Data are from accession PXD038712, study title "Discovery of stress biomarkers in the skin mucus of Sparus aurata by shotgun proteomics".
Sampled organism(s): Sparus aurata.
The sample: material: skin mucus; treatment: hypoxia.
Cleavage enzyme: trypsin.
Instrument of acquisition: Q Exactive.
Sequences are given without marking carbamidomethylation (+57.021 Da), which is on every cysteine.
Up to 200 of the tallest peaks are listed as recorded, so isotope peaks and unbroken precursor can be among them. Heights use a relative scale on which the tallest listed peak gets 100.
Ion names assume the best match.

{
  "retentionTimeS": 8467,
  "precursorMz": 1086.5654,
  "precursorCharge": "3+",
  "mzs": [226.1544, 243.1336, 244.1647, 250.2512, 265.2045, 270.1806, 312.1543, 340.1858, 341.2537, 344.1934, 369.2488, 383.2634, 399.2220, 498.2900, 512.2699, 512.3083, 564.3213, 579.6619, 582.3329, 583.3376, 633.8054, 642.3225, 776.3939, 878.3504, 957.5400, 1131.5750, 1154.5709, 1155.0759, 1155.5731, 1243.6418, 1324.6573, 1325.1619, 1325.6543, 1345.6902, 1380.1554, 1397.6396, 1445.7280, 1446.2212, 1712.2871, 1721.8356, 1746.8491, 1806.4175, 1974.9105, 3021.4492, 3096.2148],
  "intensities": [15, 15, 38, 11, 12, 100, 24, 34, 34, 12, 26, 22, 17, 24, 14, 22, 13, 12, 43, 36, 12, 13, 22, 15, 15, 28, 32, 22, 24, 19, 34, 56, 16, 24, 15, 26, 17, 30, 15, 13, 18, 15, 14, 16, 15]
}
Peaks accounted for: y2-H2O = 226.1544; y2 = 244.1647; b3 = 270.1806; int. LEP = 340.1858; a4 = 341.2537; b4 = 369.2488; int. IGVL = 383.2634; int. GVLE = 399.2220; y9 = 957.5400; y20²⁺ = 1154.5709; y20²⁺ iso1 = 1155.0759; y20²⁺ iso2 = 1155.5731; y24-NH3²⁺ = 1380.1554
Potential peptides:
* VIGVLEPLEPEDFTKLEFEDQTIGTNVPK [60%]
Measured neutral mass: 3256.674 Da